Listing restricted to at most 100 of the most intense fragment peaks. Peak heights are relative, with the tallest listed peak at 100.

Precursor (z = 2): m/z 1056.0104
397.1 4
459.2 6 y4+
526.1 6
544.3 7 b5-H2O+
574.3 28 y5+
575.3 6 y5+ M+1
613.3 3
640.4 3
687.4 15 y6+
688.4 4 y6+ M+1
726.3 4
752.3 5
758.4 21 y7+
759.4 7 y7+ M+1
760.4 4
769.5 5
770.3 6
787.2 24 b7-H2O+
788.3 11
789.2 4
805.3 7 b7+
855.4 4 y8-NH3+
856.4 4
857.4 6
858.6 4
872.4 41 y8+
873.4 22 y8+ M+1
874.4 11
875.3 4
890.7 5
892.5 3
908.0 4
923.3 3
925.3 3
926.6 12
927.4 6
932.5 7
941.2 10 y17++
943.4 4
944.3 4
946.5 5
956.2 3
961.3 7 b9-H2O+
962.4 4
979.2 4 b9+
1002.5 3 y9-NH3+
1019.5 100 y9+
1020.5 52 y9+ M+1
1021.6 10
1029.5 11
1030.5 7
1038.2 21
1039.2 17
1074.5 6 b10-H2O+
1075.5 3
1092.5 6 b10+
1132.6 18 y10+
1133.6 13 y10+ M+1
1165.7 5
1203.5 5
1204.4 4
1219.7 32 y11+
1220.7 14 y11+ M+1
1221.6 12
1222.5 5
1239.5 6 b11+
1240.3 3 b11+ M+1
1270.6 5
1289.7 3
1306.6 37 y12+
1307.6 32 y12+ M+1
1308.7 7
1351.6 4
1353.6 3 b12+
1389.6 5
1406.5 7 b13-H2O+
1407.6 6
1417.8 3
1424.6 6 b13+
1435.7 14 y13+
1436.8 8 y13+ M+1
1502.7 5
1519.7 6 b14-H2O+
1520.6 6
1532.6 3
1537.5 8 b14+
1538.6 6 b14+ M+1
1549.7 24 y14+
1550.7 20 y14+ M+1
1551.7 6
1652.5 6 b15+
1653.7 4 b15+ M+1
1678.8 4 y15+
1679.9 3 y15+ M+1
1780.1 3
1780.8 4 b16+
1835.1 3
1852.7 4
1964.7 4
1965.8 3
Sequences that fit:
* ETTTENESSIFNAIDQAIK (confident, 99%)
Chemical formula: C89H143N23O36 | Mass error: -0.2 ppm | Intensity explained: 68% | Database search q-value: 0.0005

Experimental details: The protein sample was treated with trypsin for digestion. Measured on LTQ Orbitrap Velos (CID). Fragment m/z values are accurate only to about 0.5.